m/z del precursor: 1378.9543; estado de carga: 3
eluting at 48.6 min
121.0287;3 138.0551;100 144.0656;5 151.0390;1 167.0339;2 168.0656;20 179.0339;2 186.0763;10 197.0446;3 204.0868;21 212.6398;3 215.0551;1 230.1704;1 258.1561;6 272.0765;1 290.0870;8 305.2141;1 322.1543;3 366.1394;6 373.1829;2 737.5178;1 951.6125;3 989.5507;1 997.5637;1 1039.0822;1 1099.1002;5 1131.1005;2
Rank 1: not identified

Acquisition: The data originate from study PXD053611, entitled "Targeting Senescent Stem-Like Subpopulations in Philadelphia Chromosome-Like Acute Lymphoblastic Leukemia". The sample was taken from Mus musculus. Experimental condition: run type: fraction series; material: leukemia cells from xenograft; health: CRLF2-rearranged Ph-like B-cell acute lymphoblastic leukemia; treatment: ruxolitinib in vivo; extract: TiO2 phosphopeptide enrichment; mixed channels: ruxolitinib 0, 3, 7, 28, 56 days in two xenograft models; fraction: 18. Proteins were cut into peptides with trypsin. How were the spectra acquired? On Q Exactive HF, using HCD.